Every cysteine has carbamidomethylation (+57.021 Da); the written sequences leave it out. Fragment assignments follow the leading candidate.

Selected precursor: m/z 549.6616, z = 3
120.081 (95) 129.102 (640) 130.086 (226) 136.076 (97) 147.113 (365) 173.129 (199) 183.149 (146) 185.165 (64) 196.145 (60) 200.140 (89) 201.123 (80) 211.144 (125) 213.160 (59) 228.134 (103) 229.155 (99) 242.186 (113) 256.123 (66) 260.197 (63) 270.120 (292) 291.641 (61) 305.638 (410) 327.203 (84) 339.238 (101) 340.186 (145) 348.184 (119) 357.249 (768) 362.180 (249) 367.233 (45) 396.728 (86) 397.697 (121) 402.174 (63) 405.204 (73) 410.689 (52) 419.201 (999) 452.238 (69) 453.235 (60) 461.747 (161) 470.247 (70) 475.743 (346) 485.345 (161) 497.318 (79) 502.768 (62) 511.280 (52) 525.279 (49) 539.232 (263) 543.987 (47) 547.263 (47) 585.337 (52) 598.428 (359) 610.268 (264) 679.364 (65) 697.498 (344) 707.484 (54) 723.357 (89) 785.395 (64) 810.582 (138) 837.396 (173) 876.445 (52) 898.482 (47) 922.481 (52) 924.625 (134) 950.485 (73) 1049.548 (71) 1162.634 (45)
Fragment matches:
147.113,y1 +K
260.197,y2 +I
357.249,y3 +P
485.345,y4 +K
598.428,y5 +L
697.498,y6 +V
810.582,y7 +L
924.625,y8 +N
402.174,b3 +[+43.0058]-DSR
539.232,b4 +H
270.120,b4^2
610.268,b5 +A
305.638,b5^2
723.357,b6 +L
362.180,b6^2
837.396,b7 +N
419.201,b7^2
950.485,b8 +L
475.743,b8^2
1049.548,b9 +V
525.279,b9^2
1162.634,b10 +L
129.102,y1-H2O
130.086,y1-NH3
242.186,y2-H2O
339.238,y3-H2O
410.689,b7-NH3^2
922.481,a8
543.987,precursor-NH3^3
183.149,internal PI-CO
185.165,internal LV-CO
200.140,internal LN-CO
211.144,internal PI
213.160,internal LV
228.134,internal LN
327.203,internal NLV
452.238,internal SRHA
Match: [+43.0058]-DSRHALNLVLKPIK
Estimated confidence: 85%
Competing matches: none close
Mods: carbamylation on the N-terminus
Calculated monoisotopic mass: 1645.9628 Da
Matched intensity: 78%
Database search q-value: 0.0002
From protein: Uncharacterized protein LOC113494730 (LOC113494730, A0A7E5VL01)
Residues: 143-156
Order not fixed by the main ion series: D1-R3

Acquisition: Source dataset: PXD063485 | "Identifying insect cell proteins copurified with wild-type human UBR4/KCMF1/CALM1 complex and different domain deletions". Biological source: Trichoplusia ni. Conditions of this sample: strain: High Five cells; material: purified recombinant human UBR4/KCMF1/CALM1 complex with copurified insect proteins; extract: HisTrap affinity and size-exclusion purification. The protein sample was treated with trypsin for digestion. Spectra were recorded on Orbitrap Exploris 480 using HCD fragmentation.